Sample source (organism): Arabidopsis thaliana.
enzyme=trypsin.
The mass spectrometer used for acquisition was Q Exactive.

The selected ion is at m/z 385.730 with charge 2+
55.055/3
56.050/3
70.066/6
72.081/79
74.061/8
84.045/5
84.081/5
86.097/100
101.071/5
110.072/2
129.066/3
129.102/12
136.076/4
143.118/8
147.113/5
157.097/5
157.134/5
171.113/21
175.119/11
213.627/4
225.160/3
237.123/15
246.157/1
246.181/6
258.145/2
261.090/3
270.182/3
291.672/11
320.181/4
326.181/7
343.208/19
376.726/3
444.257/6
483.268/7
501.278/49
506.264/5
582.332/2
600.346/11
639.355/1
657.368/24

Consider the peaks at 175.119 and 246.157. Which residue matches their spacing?
The distance between the peaks is 71.038, which fits the residue mass of alanine (A), 71.037.

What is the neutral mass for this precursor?
769.445 Da, where the mass equals 2 times (m/z − 1.00728).

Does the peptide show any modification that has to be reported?
No, there is none to report.

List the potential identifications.
LGVGTPAR (prob. 99%)

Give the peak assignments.
y1 175.119, y2 246.157, y3 343.208, y4 444.257, y5 501.278, y6 600.346, y7 657.368, b2 171.113, b3 270.182, y3-NH3 326.181, y4-H2O^2 213.627, y5-H2O 483.268, y6-H2O 582.332, y6-H2O^2 291.672, y7-H2O 639.355, y7-H2O^2 320.181, a2 143.118, p-H2O^2 376.726, int(GV-CO) 129.102, int(GV) 157.097, int(VGT) 258.145, imm. P 70.066, imm. V 72.081, imm. T 74.061, imm. L/I 86.097